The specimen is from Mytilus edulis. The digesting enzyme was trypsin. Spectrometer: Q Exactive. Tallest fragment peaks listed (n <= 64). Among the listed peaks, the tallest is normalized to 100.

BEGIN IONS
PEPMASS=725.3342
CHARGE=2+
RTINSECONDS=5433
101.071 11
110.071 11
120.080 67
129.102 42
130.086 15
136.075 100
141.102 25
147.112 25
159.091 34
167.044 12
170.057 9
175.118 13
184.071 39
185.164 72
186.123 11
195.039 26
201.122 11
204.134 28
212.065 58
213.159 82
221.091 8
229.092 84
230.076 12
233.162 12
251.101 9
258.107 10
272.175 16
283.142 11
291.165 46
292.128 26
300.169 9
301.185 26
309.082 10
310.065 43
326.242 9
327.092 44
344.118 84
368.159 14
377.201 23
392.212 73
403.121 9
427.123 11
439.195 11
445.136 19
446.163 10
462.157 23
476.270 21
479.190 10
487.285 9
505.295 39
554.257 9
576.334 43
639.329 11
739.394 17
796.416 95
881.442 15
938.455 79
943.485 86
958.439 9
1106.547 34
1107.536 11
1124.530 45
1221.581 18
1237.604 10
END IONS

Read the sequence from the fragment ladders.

A precursor at m/z 725.3342 with charge 2+ means a neutral mass of 1448.654 Da.

y series, reading in from the C-terminus, initial value water plus a proton (19.018):
y1 147.112: +128.094 = K
y2 204.134: +57.022 = G
y3 291.165: +87.031 = S
y4 392.212: +101.047 = T
y5 505.295: +113.083 = L/I
y6 576.334: +71.039 = A
y7 739.394: +163.060 = Y
y8 796.416: +57.022 = G
y9 943.485: +147.069 = F
y10 1106.547: +163.062 = Y
y11 1221.581: +115.034 = D
MH+ - last y ion: 228.08 = possibly M + P, or N + N (order not shown)

b ladder, read from the N-terminal end, beginning with a proton (1.007):
b2 229.092: +228.085 = possibly M + P, or N + N (order not shown)
b3 344.118: +115.026 = D

That gives <gap 228.085>DYFGYALTSGK; these steps do not settle the rest. L stands for leucine or isoleucine, which have the same mass.

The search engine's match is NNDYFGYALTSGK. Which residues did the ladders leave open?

NN accounts for the 228.085 gap (calc. 228.086).
The peptide's calculated mass is 1448.657 Da.

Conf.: 99%
Assigned peaks: 120.080 Imm-F, 129.102 y1-18, 130.086 y1-17, 136.075 Imm-Y, 147.112 y1, 186.123 y2-18, 204.134 y2, 212.065 b2-17, 221.091 GY internal, 229.092 b2, 230.076 ND internal, 291.165 y3, 292.128 GYA internal, 327.092 b3-17, 344.118 b3, 368.159 YFG internal, 392.212 y4, 439.195 FGYA internal, 487.285 y5-18, 505.295 y5, 576.334 y6, 739.394 y7, 796.416 y8, 943.485 y9, 1106.547 y10, 1221.581 y11
Probable second peptide in the scan: LVIWGGNAYVTEK, 2+, precursor 725.39. Ions: 213.159 b2, 326.242 b3, 377.201 y3, 476.270 y4, 639.329 y5, 938.455 y9, 1124.530 y10